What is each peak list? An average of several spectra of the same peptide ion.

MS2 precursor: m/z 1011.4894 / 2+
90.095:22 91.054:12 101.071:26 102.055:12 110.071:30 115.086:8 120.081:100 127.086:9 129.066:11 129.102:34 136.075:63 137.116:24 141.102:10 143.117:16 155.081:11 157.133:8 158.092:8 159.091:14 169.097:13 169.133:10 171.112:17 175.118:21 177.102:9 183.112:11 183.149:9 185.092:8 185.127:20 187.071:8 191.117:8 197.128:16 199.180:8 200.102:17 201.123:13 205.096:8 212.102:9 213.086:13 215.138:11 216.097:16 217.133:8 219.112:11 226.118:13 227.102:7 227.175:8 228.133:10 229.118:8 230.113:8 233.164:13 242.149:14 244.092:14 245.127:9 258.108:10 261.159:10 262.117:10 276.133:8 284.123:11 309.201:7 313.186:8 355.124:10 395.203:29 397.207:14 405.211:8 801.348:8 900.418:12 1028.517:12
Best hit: VAF(+44.99)AGLKFQDVGSFDYGR
Chance of being right: 90%
Mods: nitration on F3
Calculated monoisotopic mass: 2020.9643 Da
Share of listed intensity explained: 33%
Organism: Escherichia coli
Order not fixed by the main ion series: V1-A2, F3-D10, G12-D15, Y16-G17
Fragment assignments:
- 175.12: y1
- 395.20: y3
- 801.35: y7
- 900.42: y8
- 171.11: b2
- 158.09: y1-NH3
- 143.12: a2
- 242.15: int(AGL)
- 101.07: immonium Q
- 120.08: immonium F
- 136.08: immonium Y

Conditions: The sample analysed here came from Escherichia coli. Fragmentation technique: HCD.